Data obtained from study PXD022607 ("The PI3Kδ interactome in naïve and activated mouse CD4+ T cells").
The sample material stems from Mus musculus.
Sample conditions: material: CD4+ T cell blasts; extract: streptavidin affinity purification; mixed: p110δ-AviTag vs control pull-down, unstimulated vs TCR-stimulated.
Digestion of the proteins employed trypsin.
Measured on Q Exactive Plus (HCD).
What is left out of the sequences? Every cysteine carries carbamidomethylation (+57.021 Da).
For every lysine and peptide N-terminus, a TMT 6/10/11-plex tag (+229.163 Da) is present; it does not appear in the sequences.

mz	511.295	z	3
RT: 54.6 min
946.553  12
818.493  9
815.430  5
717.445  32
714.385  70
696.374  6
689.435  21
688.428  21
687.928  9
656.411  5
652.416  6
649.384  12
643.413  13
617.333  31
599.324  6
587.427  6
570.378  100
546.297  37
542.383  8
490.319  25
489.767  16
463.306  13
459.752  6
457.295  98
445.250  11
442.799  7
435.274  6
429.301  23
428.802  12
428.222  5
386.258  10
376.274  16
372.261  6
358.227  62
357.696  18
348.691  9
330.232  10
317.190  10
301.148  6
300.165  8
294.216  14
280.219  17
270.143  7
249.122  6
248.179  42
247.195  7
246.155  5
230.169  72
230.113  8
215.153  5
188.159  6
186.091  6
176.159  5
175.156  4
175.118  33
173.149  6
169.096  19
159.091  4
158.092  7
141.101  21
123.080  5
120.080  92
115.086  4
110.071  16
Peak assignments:
mz,ion
175.12,y1
246.16,y2
317.19,y3
445.25,y4
546.30,y5
617.33,y6
714.39,y7
357.70,y7 2+
815.43,y8
358.23,b1
457.30,b2
570.38,b3
717.45,b4
818.49,b5
158.09,y1-NH3
300.17,y3-NH3
428.22,y4-NH3
599.32,y6-H2O
696.37,y7-H2O
348.69,y7-H2O 2+
330.23,a1
429.30,a2
542.38,a3
141.10,internal-PA-CO
169.10,internal-PA
230.11,internal-TQ
249.12,internal-FT
270.14,internal-TPA
301.15,internal-ATQ
120.08,imm. F
230.17,tag ion
Possible identities:
1. QVLFTPATQAAR: very high, 99%
Elemental formula: C66[13C]4H115N18[15N]O19 | Calculated mass: 1530.8721 Da | Bond coverage: 11 of 11 | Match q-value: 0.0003 | Protein: E3 ubiquitin-protein ligase UBR4 (Ubr4, A2AN08) | Protein positions: 4128-4139 | Taxon: Mus musculus | Precursor neutral mass: 1530.863 Da | Residues whose order the peaks leave open: none